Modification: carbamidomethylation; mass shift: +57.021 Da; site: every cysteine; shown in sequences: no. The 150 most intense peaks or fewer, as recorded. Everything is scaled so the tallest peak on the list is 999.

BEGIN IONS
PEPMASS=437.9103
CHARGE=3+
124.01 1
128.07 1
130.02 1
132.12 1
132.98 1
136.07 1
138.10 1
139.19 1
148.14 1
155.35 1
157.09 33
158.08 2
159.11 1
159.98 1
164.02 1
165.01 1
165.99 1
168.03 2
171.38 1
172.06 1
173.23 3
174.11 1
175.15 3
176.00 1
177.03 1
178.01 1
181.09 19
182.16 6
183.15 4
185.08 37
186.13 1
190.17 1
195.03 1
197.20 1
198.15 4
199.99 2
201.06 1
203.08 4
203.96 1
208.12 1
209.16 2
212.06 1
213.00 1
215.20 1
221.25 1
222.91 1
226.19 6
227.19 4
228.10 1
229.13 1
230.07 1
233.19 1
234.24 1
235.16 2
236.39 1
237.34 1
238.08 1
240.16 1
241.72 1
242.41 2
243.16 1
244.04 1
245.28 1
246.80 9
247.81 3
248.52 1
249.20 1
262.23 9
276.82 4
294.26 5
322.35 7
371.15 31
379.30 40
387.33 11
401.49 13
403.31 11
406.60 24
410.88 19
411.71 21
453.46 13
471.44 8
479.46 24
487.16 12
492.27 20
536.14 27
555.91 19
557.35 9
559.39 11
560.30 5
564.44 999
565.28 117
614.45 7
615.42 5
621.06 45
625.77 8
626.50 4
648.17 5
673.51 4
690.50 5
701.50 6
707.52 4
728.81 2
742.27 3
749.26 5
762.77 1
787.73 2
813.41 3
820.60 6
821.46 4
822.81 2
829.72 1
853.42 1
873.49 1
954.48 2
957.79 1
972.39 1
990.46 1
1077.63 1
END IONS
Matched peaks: 185.08 b2; 379.30 y3; 479.46 y8 2+; 536.14 y9 2+; 564.44 y10 2+; 621.06 y11 2+
ID: ALGIHEQALGFR
Confidence: secure
Mods: none | Monoisotopic mass: 1310.7095 Da | Precursor error: -0.3 ppm | Intensity explained: 66% | Bond coverage: 5 of 11 | Observed mass: 1310.709 Da

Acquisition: Enzyme: trypsin. Acquisition was done on LTQ Orbitrap Velos. Fragment m/z values are accurate only to about 0.5.